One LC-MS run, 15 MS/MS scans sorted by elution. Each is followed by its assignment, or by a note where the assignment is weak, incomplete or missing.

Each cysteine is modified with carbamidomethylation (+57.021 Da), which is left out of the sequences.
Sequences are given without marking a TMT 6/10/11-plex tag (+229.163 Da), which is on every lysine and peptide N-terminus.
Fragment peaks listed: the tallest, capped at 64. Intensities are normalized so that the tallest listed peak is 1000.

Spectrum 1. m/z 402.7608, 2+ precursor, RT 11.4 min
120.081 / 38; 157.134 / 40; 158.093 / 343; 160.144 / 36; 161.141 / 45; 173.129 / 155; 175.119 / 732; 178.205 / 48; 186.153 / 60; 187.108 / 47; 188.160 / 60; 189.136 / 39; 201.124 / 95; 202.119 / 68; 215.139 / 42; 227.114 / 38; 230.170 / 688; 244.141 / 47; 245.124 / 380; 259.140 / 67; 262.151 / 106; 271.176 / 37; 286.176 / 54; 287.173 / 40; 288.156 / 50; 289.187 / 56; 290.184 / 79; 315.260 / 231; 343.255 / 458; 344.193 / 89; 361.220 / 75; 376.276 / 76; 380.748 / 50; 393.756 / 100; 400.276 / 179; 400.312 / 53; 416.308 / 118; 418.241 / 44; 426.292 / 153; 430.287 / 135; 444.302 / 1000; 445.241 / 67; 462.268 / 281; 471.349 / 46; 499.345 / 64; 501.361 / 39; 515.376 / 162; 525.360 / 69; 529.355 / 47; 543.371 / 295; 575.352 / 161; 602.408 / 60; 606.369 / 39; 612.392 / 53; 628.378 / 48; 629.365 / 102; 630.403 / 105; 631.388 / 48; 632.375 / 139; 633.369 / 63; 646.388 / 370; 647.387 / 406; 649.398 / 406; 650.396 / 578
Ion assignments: none
First choice: unidentified

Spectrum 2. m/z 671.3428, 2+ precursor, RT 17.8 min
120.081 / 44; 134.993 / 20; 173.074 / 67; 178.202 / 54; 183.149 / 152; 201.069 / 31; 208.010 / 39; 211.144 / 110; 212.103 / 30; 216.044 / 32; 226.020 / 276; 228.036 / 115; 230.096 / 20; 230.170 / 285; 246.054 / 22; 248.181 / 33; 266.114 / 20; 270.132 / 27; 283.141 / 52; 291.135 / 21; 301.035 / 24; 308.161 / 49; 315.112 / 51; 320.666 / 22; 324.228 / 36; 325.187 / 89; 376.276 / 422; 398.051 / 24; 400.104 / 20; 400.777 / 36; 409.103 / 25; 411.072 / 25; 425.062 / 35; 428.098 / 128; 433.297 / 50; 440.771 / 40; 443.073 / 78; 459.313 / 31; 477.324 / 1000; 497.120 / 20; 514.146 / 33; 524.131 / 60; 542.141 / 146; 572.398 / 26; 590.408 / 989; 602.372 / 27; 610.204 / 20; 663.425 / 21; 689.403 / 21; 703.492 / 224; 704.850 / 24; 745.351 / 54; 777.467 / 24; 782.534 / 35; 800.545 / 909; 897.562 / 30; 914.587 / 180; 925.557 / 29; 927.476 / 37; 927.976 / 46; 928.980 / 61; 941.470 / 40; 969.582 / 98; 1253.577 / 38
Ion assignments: none
First choice: unidentified

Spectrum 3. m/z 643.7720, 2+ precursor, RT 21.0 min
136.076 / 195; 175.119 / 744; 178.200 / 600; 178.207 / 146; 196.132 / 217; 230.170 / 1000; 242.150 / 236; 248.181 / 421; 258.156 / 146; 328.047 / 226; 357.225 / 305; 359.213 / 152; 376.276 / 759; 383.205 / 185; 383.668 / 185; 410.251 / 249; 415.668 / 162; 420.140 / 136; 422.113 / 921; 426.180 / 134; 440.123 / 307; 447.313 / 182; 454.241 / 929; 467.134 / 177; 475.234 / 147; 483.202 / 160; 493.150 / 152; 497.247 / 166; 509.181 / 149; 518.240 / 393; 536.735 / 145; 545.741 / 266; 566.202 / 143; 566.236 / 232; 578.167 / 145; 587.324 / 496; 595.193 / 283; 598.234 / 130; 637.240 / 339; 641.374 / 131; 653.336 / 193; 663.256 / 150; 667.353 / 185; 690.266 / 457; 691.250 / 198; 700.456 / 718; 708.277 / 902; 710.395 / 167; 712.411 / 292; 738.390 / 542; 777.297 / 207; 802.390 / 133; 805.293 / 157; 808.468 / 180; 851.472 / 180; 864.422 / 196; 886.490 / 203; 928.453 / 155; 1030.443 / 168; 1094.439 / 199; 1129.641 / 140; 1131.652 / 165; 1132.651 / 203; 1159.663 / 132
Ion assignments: none
First choice: unidentified

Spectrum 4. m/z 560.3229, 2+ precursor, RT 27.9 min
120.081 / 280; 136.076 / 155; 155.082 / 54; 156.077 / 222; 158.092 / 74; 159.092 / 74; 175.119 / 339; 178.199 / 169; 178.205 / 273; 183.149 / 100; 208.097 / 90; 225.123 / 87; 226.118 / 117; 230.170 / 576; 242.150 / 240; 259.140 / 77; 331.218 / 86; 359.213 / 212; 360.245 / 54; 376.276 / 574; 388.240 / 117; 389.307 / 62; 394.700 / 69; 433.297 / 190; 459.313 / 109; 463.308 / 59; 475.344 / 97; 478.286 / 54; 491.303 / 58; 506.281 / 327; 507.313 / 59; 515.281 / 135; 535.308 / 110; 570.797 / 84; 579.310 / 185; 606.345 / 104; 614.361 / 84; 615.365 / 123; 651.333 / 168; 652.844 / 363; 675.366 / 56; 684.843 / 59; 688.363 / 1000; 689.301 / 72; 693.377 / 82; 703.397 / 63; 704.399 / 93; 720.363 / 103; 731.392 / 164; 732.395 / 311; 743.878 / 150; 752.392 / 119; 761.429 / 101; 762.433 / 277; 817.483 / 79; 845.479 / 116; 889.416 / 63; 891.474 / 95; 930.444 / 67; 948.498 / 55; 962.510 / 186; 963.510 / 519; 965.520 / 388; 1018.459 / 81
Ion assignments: 175.12 is y1 +R; 614.36 is y5; 761.43 is y6 +F; 359.21 is b1 +E; 506.28 is b2 +F; 731.39 is b4 +PQ; 158.09 is y1-NH3; 259.14 is y2-NH3; 331.22 is a1; 478.29 is a2; 703.40 is a4; 120.08 is imm. F; 230.17 is cleaved tag
First choice: EFPQLTR - 65%; or anything else - 35%

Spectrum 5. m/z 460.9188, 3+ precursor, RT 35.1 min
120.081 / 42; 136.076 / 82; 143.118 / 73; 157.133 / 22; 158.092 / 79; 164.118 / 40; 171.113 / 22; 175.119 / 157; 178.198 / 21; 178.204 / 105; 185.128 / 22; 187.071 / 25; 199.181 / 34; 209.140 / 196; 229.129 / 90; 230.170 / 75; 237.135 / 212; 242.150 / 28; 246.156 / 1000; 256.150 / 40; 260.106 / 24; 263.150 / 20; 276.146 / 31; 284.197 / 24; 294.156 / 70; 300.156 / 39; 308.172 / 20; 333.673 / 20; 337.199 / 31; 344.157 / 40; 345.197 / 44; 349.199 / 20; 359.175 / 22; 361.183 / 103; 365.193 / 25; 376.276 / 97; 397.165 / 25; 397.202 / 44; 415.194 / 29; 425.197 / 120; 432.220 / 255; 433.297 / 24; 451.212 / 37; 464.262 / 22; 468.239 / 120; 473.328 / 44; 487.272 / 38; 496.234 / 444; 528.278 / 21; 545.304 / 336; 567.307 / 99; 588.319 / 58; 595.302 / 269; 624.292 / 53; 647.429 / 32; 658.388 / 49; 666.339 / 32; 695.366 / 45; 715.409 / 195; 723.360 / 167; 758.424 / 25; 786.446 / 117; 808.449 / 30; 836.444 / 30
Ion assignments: none
First choice: unknown

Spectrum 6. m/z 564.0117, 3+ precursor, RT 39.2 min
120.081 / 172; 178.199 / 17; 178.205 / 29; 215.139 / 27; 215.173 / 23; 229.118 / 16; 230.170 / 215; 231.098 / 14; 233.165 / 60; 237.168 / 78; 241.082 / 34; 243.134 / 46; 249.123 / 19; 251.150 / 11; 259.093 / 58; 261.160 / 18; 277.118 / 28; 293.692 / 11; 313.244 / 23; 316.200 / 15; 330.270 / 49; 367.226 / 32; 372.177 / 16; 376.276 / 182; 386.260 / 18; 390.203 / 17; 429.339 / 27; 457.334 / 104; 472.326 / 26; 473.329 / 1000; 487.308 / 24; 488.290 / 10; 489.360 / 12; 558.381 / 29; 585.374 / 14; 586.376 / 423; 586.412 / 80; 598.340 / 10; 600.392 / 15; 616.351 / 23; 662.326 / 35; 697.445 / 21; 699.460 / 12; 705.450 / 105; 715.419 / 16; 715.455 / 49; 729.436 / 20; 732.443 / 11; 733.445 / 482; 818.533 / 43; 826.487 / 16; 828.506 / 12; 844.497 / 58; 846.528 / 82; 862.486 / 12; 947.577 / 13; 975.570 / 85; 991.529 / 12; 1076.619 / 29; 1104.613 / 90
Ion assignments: 487.31 is y4; 586.38 is y5 +V; 293.69 is y5^2; 733.45 is y6 +F; 367.23 is y6^2; 846.53 is y7 +I; 390.20 is b1 +C; 488.29 is int. IFVQ; 120.08 is imm. F
First choice: CKPIFVQIAR - 90%
Precursor error: -1.9 ppm | Share of listed intensity explained: 30%

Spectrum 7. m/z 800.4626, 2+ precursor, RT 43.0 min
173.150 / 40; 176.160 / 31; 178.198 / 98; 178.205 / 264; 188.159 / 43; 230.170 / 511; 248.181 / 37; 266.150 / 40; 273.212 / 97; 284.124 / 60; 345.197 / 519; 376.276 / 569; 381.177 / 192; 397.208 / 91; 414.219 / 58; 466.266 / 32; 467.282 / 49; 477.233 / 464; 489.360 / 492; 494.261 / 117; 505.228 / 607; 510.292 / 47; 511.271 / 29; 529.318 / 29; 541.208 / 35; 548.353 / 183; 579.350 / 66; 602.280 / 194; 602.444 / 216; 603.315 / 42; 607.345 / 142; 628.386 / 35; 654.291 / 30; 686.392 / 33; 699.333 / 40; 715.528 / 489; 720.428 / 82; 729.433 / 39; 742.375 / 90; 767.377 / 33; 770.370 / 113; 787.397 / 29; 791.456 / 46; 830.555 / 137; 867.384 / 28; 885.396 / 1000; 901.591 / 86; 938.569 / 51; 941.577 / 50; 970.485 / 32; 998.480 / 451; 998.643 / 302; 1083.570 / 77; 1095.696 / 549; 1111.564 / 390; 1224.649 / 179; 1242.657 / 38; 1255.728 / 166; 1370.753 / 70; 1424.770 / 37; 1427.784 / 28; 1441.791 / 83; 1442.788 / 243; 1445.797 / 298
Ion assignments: 376.28 is y1 +K; 489.36 is y2 +I; 602.44 is y3 +I; 715.53 is y4 +L; 830.56 is y5 +D; 901.59 is y6 +A; 998.64 is y7 +P; 1095.70 is y8 +P; 548.35 is y8^2; 1255.73 is y9 +C; 345.20 is b1 +D; 505.23 is b2 +C; 602.28 is b3 +P; 699.33 is b4 +P; 770.37 is b5 +A; 885.40 is b6 +D; 998.48 is b7 +L; 1111.56 is b8 +I; 1224.65 is b9 +I; 867.38 is b6-H2O; 477.23 is a2; 742.38 is a5; 970.49 is a7; 1083.57 is a8; 791.46 is precursor-H2O^2; 266.15 is int. PPA; 284.12 is int. PAD; 381.18 is int. PPAD; 397.21 is int. PADL; 494.26 is int. PPADL; 510.29 is int. PADLI; 607.35 is int. PPADLI; 230.17 is cleaved tag
First choice: DCPPADLIIK - 99%
Precursor error: -0.1 ppm | Share of listed intensity explained: 80%

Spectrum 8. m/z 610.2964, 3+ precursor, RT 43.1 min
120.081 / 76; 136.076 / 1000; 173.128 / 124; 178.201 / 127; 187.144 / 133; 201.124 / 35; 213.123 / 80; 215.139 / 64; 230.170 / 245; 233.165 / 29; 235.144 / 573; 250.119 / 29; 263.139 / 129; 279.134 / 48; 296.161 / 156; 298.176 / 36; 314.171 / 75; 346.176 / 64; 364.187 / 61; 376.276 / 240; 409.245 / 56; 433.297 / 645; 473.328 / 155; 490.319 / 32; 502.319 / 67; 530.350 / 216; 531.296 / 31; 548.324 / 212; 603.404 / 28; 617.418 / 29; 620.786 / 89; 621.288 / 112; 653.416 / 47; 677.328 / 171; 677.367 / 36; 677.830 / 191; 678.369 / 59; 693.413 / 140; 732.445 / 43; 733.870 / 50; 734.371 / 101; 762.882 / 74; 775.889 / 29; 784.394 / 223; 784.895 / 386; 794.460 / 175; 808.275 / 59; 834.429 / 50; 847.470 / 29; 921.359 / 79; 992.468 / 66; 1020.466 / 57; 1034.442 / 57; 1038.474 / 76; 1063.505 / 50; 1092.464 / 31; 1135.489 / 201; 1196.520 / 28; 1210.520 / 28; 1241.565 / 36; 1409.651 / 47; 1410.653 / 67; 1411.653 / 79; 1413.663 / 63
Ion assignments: none
First choice: unknown

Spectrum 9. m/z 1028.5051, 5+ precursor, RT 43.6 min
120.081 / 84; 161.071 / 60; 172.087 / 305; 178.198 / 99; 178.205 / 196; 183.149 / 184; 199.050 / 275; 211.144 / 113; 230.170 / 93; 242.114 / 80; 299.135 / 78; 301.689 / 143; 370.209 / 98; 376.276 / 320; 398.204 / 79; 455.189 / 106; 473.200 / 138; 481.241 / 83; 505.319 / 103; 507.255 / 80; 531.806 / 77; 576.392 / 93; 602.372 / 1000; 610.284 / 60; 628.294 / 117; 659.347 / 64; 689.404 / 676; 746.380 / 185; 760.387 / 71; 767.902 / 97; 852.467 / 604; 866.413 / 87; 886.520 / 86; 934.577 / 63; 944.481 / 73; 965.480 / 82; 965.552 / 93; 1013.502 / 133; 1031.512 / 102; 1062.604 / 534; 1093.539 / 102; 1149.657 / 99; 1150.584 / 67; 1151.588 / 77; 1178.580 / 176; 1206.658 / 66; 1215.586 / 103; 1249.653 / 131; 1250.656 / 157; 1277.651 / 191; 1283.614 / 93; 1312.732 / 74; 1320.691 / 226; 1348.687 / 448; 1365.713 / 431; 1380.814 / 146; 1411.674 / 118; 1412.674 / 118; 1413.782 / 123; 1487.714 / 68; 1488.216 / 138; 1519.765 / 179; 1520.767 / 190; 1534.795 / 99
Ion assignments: none
First choice: no reliable match

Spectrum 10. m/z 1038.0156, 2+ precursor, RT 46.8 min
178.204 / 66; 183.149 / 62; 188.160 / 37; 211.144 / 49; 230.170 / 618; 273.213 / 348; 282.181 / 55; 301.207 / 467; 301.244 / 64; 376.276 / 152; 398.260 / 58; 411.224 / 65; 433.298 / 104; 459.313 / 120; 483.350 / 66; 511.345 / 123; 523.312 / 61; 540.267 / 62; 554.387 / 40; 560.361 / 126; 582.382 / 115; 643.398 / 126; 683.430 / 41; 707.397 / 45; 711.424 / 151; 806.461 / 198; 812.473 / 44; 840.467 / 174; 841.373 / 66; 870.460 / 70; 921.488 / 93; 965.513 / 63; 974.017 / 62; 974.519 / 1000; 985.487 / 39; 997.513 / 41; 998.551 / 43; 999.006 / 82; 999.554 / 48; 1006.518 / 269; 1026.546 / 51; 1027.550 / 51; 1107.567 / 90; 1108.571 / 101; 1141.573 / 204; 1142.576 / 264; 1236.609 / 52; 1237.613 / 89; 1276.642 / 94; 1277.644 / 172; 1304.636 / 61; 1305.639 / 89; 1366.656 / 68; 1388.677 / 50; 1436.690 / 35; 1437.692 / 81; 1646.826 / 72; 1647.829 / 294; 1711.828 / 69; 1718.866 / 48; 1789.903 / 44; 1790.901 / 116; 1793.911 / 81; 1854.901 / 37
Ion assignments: 376.28 is y1 +K; 523.31 is y2 +M(+15.99); 301.21 is b1 +A; 398.26 is b2 +P; 511.35 is b3 +L; 582.38 is b4 +A; 711.42 is b5 +E; 840.47 is b6 +E; 1026.55 is b7 +W; 1141.57 is b8 +D; 1304.64 is b9 +Y; 459.31 is y2-CH4SO; 560.36 is y3-CH4SO; 707.40 is y4-CH4SO; 870.46 is y5-CH4SO; 985.49 is y6-CH4SO; 273.21 is a1; 483.35 is a3; 554.39 is a4; 683.43 is a5; 812.47 is a6; 998.55 is a7; 1276.64 is a9; 282.18 is int. PLA; 411.22 is int. PLAE; 540.27 is int. PLAEE; 230.17 is cleaved tag; 999.55 is a7 13C; 1027.55 is b7 13C; 1142.58 is b8 13C; 1305.64 is b9 13C
First choice: APLAEEWDYM(+15.99)TM(+15.99)K - 99%
Precursor error: +0.5 ppm | Share of listed intensity explained: 50%

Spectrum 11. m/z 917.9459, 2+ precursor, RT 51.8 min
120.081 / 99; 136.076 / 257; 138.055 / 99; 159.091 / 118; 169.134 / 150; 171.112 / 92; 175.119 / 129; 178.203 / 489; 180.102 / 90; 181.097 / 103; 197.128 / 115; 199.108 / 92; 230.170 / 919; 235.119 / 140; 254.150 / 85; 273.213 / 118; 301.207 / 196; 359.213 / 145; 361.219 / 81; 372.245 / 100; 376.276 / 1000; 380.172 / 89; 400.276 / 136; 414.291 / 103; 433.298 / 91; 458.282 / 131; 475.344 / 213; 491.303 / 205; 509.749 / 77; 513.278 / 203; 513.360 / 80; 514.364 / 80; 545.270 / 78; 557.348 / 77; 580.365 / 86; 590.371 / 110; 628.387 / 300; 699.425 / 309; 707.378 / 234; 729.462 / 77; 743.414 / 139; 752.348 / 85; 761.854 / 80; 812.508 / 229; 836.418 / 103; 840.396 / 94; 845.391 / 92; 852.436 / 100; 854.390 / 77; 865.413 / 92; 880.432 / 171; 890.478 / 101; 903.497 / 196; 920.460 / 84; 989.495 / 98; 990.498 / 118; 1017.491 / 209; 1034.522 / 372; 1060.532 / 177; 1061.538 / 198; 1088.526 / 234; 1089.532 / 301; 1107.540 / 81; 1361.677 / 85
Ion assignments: none
First choice: unknown

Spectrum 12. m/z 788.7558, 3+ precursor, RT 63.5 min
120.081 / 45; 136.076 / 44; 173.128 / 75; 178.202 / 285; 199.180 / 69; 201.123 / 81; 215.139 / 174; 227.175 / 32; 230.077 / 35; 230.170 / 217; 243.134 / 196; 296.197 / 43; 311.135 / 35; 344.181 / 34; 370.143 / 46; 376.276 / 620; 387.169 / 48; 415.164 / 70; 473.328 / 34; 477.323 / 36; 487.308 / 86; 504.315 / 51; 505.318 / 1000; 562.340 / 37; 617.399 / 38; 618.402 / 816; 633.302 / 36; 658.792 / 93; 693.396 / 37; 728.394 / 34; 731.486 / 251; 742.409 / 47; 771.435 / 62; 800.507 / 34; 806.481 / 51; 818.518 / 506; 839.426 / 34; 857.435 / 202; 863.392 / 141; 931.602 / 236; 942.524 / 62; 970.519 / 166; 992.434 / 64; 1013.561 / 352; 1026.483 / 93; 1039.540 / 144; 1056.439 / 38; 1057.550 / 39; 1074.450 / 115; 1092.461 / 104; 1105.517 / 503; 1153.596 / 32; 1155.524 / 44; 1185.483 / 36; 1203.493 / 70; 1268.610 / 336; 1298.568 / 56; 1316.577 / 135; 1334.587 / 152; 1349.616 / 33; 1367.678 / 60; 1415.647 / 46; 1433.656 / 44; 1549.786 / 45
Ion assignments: none
First choice: no reliable match

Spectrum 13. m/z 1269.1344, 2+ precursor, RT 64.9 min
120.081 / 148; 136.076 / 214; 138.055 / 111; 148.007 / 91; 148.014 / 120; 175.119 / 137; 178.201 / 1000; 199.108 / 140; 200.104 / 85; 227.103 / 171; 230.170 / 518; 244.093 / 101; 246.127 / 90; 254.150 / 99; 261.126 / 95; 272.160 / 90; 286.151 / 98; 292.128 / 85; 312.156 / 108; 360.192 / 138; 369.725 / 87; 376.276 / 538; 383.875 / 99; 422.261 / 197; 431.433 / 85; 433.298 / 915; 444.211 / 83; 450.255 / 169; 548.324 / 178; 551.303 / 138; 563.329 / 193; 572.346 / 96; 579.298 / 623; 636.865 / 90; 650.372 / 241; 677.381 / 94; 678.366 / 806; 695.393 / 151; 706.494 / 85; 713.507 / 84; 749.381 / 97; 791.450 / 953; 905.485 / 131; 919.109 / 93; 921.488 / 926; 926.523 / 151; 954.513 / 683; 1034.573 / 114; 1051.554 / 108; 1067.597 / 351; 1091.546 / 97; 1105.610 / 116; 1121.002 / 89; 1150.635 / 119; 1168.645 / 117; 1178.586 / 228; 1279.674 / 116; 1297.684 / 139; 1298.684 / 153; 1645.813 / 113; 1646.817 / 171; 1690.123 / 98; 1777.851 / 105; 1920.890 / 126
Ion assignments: none
First choice: no reliable match

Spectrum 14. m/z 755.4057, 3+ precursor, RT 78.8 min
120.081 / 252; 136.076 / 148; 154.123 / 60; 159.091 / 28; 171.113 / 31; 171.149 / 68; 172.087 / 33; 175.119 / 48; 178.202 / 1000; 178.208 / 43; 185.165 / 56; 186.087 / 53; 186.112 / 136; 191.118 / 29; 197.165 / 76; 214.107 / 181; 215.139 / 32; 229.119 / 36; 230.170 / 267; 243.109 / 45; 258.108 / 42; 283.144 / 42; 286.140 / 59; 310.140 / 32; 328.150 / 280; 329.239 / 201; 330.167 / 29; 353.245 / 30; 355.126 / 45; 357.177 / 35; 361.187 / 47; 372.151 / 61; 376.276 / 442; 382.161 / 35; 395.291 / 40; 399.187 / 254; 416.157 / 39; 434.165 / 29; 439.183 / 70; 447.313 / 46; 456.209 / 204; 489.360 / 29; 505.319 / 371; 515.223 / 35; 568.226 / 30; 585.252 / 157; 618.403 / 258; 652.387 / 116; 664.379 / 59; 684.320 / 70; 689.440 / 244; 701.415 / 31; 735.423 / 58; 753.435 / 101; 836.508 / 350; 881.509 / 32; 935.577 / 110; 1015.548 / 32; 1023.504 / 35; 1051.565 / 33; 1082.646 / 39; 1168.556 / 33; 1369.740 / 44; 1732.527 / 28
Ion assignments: none
First choice: no confident match

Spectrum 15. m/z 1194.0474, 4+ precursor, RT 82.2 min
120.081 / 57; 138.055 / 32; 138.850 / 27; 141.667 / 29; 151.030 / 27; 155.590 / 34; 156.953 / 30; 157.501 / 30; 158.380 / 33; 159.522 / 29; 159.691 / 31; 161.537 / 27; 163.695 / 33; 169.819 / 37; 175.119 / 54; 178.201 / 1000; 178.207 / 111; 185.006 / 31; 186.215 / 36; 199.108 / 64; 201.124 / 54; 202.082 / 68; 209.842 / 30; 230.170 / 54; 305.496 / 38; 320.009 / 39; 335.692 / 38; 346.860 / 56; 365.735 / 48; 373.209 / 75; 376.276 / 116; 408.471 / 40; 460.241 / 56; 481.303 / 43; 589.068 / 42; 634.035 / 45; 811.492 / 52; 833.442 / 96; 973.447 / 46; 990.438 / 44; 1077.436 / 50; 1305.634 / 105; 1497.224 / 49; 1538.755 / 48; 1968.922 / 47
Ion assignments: none
First choice: unknown

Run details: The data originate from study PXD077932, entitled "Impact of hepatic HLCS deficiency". Sample: Mus musculus. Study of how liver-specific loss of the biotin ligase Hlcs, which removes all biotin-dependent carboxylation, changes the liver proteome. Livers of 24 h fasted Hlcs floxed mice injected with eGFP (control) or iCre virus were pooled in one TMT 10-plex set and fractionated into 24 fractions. The protease here was trypsin. The fragmentation method was HCD, and the measurements were made on Orbitrap Fusion Lumos.